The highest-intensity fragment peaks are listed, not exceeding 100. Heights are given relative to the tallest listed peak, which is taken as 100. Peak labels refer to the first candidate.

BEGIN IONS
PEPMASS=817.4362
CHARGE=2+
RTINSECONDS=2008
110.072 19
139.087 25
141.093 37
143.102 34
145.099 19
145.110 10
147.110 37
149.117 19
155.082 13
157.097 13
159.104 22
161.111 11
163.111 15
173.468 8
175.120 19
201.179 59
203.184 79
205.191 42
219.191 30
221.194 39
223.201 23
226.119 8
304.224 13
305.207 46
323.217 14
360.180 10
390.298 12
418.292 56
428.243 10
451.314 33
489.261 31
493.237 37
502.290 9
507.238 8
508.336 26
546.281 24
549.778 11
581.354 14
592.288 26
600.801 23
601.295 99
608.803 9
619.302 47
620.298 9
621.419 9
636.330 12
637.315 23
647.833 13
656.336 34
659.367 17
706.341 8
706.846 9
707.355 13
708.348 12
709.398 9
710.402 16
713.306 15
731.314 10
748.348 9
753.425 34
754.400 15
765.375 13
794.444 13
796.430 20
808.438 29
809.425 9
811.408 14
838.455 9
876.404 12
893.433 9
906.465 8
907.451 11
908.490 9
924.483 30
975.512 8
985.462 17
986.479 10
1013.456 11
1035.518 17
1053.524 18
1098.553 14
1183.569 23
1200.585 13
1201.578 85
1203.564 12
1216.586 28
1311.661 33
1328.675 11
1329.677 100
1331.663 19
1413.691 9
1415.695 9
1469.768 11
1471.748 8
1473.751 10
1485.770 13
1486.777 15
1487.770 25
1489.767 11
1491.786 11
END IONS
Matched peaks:
* 390.298 = a1
* 418.292 = b1
* 451.314 = y1
* 508.336 = y2
* 581.354 = b2
* 608.803 = y7 2+
* 796.430 = y4
* 808.438 = precursor-H2O 2+
* 838.455 = b4
* 1053.524 = y6
* 1183.569 = b7
* 1216.586 = y7
Interpretation: [+304.2054]-LYPC[+57.0215]QC[+57.0215]GK[+304.2054] [very likely]
Mods: an iTRAQ 8-plex tag on the N-terminus, carbamidomethylation on C4, carbamidomethylation on C6 and an iTRAQ 8-plex tag on K8; Elemental formula: C57[13C]14H116N18[15N]2O19S2; Error: +0.1 ppm; Explained intensity: 13%; Backbone bonds with an ion: 5 of 7; Stretches of unproven order: P3-C4, Q5-C6

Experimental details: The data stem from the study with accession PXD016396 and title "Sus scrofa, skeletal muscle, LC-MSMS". Sample origin: Sus scrofa domesticus. Conditions of this sample: run type: fraction series; strain: Duroc x Landrace x Large White crossbred; material: longissimus dorsi skeletal muscle; multiplexed diets: control (1.31% lysine), lysine deficiency (0.83% lysine), lysine rescue, pooled reference; fraction: 14. Peptides were produced with trypsin as the protease. Mass spectrometer Orbitrap Fusion, fragmentation HCD.